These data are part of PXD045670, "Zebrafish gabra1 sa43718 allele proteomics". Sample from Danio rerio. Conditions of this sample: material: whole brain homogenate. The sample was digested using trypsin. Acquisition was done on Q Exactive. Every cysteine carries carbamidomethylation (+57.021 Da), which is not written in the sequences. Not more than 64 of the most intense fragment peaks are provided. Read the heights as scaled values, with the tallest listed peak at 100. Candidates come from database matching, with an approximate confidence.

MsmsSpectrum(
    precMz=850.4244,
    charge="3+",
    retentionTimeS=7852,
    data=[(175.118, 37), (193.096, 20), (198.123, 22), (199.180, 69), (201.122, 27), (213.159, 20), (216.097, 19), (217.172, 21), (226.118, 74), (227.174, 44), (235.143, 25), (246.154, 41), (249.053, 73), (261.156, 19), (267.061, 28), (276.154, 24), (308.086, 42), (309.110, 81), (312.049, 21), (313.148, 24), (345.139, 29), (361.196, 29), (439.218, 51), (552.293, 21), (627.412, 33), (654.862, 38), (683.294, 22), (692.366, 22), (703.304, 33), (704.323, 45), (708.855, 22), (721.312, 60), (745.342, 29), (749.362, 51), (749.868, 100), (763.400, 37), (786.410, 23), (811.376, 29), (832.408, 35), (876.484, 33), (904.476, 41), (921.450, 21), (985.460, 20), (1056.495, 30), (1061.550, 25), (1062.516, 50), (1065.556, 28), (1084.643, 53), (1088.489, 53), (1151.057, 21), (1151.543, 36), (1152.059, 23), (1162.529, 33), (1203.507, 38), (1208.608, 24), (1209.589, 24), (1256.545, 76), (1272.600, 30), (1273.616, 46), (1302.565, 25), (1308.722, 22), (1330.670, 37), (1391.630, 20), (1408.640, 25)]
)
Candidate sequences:
- LLAQHEAIKNEVDNYKEDYEK (very high, 99%)
Molecular formula: C112H173N29O39 | Calculated monoisotopic mass: 2548.2445 Da | Organism: Danio rerio | Measured neutral mass: 2548.251 Da | Residues whose order the peaks leave open: A3-Q4, H5-E6, K9-E11, N14-Y15, E17-D18, E20-K21
Peaks accounted for: 199.180 -> a(2), 1088.489 -> y(8), 439.218 -> y(3), 1062.516 -> y(17)(2+), 227.174 -> b(2), 1203.507 -> y(9), 763.400 -> b(7), 876.484 -> b(8), 811.376 -> y(6), 1302.565 -> y(10), 1209.589 -> y(20)-H2O(2+), 276.154 -> y(2), 683.294 -> y(5), 692.366 -> b(6), 985.460 -> y(16)-NH3(2+)